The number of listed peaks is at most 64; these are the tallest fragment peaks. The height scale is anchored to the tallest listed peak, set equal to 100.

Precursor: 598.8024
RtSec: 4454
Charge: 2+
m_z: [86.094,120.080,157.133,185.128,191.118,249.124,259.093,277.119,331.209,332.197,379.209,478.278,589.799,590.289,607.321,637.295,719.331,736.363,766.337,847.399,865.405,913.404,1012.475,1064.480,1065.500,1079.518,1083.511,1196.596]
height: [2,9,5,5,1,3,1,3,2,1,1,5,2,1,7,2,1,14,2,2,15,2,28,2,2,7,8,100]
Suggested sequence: LAFEEEFGRV - 99%
Precursor mass error: +2.4 ppm | Backbone bonds with an ion: 8 of 9 | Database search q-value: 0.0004 | Protein: Eukaryotic translation initiation factor 3 subunit I (EIF3I, Q13347) | Position in protein: 272-281 | Taxon: Homo sapiens | Neutral mass: 1195.590 Da
Peak labels:
Imm-F	120.08
a_2	157.13
b_2	185.13
internal FE-28	249.12
internal EE	259.09
internal FE	277.12
y_3	331.21
b_3	332.20
y_4	478.28
parent-18^2+	589.80
y_5	607.32
b_6	719.33
y_6	736.36
y_7-18	847.40
y_7	865.41
y_8	1012.48
y_9-18	1065.50
b_9	1079.52
y_9	1083.51
parent	1196.60

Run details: Organism of origin: Homo sapiens. Peptides analyzed as is, no protease digest. Spectrometer: Orbitrap Fusion.